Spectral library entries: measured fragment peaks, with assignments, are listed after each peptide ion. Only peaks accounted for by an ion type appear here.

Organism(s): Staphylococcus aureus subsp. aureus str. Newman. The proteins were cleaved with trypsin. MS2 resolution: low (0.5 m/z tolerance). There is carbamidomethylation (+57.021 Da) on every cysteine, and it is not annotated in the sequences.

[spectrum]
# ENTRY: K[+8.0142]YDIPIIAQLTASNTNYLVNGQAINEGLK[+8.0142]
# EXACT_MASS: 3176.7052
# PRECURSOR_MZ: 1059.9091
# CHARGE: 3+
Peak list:
937.63 ... 1000 [y9]
752.34 ... 922 [y7]
957.90 ... 823 [y18²⁺]
1263.86 ... 810 [y12]
1034.62 ... 805 [y10-NH3]
568.42 ... 723 [y5]
1014.66 ... 649 [b18²⁺]
1033.59 ... 584 [b9-NH3 or y10-H2O]
1163.81 ... 546 [b10]
1213.97 ... 503 [b22²⁺]
1512.48 ... 488 [b28²⁺ or y28-H2O²⁺]
851.74 ... 472 [b7]
1326.08 ... 444 [y25²⁺]
528.25 ... 442 [b4]
880.65 ... 432 [y8]
1305.84 ... 425 [b24²⁺]
1335.93 ... 390 [b12]
1363.08 ... 339 [b25²⁺]
922.72 ... 312 [b8]
1426.96 ... 298 [y13]
1204.95 ... 296 [b22-H2O²⁺]
753.31 ... 293 [y7 13C]
681.45 ... 292 [y6]
1121.52 ... 286 [b20²⁺]
738.62 ... 261 [b6]
1132.77 ... 223 [y11-H2O]
1336.92 ... 218 [b12 13C]
1540.85 ... 215 [y14]
Confidence: 99%

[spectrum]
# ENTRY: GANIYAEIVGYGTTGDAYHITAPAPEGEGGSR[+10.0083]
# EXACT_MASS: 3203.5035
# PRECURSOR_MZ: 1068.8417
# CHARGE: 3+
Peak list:
1137.73 ... 1000 [y23²⁺]
1027.73 ... 523 [y21²⁺]
966.57 ... 243 [y10]
1243.93 ... 225 [y25²⁺ or b25-H2O²⁺]
1120.02 ... 179 [b22²⁺]
1138.68 ... 177 [y12]
1187.02 ... 147 [y24²⁺]
1344.04 ... 127 [y27²⁺]
1308.61 ... 126 [y26²⁺ or b26-H2O²⁺]
1037.68 ... 123 [y11]
1109.40 ... 118 [y22²⁺]
931.70 ... 108 [b9]
914.55 ... 108 [b9-NH3]
898.12 ... 95 [y18²⁺]
798.62 ... 94 [y8]
1038.73 ... 85 [y11 13C]
948.43 ... 84 [y19²⁺]
967.63 ... 83 [y10 13C]
1178.33 ... 74 [y24-H2O²⁺]
1425.29 ... 73 [y28²⁺]
1133.70 ... 71 [b11-H2O]
1204.35 ... 68 [b24²⁺]
1208.69 ... 59 [b12]
799.56 ... 45 [y8 13C]
1623.01 ... 38 [y16]
515.28 ... 35 [y5]
Confidence: 99%